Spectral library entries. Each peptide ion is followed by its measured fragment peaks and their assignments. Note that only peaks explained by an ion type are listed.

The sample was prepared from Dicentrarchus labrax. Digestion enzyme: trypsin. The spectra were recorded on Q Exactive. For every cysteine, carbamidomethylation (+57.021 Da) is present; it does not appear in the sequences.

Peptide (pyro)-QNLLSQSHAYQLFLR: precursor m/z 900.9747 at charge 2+
<pre>
- 339.1660;100 = b3
- 1134.6053;86 = y9
- 910.5136;64 = y7
- 1349.7018;64 = y11
- 1047.5751;54 = y8
- 839.4763;49 = y6
- 311.1712;45 = a3
- 452.2501;42 = b4
- 175.1190;36 = y1
- 1262.6593;35 = y10
- 424.2551;31 = a4
- 435.2715;31 = y3
- 675.3490;27 = y11^2
- 136.0759;24 = immonium Y
- 676.4133;21 = y5
- 539.2841;20 = b5
- 548.3552;19 = y4
- 873.4201;18 = b8-H2O
- 892.4634;16 = precursor-NH3^2
- 288.2031;15 = y2
- 1366.6777;15 = b12
- 201.1235;14 = LS internal
- 962.4678;14 = b9
- 891.4301;14 = b8
- 1253.5928;13 = b11
- 1125.5354;12 = b10
- 1332.6771;11 = y11-NH3
- 1245.6388;10 = y10-NH3
- 732.3929;10 = y12^2+i
- 731.8931;10 = y12^2
- 863.4370;9 = a8
- 233.1644;9 = LF-CO internal
- 216.0981;8 = SQ internal
- 666.8445;8 = y11-NH3^2
- 158.0927;7 = y1-NH3
- 261.1592;7 = LF internal
- 754.3755;7 = b7
- 329.1807;6 = LSQ internal
- 225.0990;6 = SH internal
</pre>
Reliability: 0.99

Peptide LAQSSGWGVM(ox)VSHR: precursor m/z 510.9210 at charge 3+
<pre>
- 157.1337;100 = a2
- 159.0916;90 = immonium W
- 175.1192;89 = y1
- 737.4045;87 = y7-CH4SO
- 399.2095;79 = y3
- 801.4043;79 = y7
- 581.3150;77 = y5-CH4SO
- 645.3130;72 = y5
- 498.2781;71 = y4
- 185.1284;71 = b2
- 110.0716;36 = immonium H
- 1219.5740;21 = b12
- 923.4812;20 = y8-CH4SO
- 980.5007;20 = y9-CH4SO
- 312.1776;19 = y2
- 744.3817;18 = y6
- 609.7870;17 = y11^2
- 1044.4979;16 = y9
- 1067.5323;16 = y10-CH4SO
</pre>
Reliability: 0.99

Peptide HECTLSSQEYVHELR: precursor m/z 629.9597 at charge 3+
<pre>
- 554.3055;100 = y4
- 653.3735;81 = y5
- 816.4359;80 = y6
- 288.2032;71 = y2
- 136.0757;67 = immonium Y
- 267.1090;57 = b2
- 528.1882;55 = b4
- 945.4771;51 = y7
- 417.2458;43 = y3
- 175.1192;42 = y1
- 641.2711;39 = b5
- 1072.4437;35 = b9
- 710.2910;31 = b6-H2O
- 1160.5734;25 = y9
- 277.6561;23 = y4^2
- 271.1758;22 = y2-NH3
- 364.6561;20 = b6^2
- 239.1137;18 = a2
</pre>
Reliability: 0.99

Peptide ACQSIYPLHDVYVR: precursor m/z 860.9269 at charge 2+
<pre>
- 998.5416;100 = y8
- 1161.6050;56 = y9
- 232.0750;21 = b2
- 536.3190;21 = y4
- 429.1549;19 = b4-H2O
- 1361.7216;16 = y11
- 447.1654;13 = b4
- 651.3456;12 = y5
- 1274.6896;12 = y10
- 788.4049;12 = y6
- 360.1336;10 = b3
- 136.0757;8 = immonium Y
- 289.0964;8 = CQ internal
- 175.1190;8 = y1
- 216.0981;7 = QS internal
- 542.2395;7 = b5-H2O
- 198.0873;7 = QS-H2O internal
- 581.3066;6 = y9^2
- 901.4890;6 = y7
- 437.2506;6 = y3
- 532.2546;5 = a5
- 311.1714;5 = QSI-H2O internal
- 204.0802;5 = a2
- 499.7747;5 = y8^2
- 1489.7803;5 = y12
- 358.1177;5 = CQS-H2O internal
- 133.0431;4 = immonium C(cam)
- 376.1285;4 = CQS internal
- 560.2495;4 = b5
- 463.2305;3 = PLHD internal
- 736.8844;3 = y12-NH3^2
- 329.1819;3 = QSI internal
- 981.5141;3 = y8-NH3
- 1144.5854;3 = y9-NH3
- 725.3635;3 = PLHDVY internal
- 274.1877;3 = y2
- 1143.5980;2 = y9-H2O
- 562.2986;2 = PLHDV internal
- 825.4142;2 = y13^2
- 705.3025;2 = b6-H2O
</pre>
Reliability: 0.99